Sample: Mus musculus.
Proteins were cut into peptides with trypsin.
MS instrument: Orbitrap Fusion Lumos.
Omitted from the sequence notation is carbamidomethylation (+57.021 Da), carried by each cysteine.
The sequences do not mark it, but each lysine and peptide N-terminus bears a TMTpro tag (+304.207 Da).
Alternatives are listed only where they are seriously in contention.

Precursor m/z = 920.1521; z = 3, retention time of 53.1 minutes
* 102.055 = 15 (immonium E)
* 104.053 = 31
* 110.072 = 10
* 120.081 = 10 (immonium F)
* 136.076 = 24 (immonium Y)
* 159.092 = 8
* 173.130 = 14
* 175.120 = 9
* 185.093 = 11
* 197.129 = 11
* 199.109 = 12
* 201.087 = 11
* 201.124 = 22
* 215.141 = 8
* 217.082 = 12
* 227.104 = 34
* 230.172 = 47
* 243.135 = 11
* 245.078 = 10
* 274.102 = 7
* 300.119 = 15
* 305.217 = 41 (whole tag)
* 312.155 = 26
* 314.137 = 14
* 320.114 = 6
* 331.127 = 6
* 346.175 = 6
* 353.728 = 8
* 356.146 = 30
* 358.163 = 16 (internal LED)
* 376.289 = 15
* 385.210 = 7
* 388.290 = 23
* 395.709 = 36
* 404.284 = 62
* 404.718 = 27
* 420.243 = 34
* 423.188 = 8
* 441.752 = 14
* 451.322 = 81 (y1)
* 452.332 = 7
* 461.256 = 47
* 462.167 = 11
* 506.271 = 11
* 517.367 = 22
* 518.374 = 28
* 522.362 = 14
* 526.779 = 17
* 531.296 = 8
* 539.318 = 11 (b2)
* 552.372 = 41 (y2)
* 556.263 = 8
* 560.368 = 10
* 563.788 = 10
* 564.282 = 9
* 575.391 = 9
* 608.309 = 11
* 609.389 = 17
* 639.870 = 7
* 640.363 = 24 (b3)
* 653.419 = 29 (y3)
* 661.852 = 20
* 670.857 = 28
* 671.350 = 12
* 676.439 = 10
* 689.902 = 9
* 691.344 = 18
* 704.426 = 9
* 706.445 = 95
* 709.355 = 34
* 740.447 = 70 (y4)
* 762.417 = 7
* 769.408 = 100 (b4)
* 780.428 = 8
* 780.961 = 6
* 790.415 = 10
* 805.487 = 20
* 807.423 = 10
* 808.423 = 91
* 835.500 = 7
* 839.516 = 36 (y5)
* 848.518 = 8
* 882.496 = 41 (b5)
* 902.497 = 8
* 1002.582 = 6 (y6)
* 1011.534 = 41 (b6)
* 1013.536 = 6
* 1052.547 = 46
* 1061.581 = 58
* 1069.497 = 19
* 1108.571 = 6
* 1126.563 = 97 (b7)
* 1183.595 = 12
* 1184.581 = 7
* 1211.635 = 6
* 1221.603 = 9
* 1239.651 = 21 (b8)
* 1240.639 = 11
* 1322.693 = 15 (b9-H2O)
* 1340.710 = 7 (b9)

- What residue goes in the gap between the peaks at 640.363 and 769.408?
  The spacing comes out at 129.045. That corresponds to glutamate (E), residue mass 129.043.

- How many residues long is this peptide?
  The peptide has 19 residues.

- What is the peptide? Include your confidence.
    FSTELEDITVTDTYVSTTK | good

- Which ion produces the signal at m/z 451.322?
  Ion y1 is the peak at m/z 451.322: the last residue (K), charge 1+.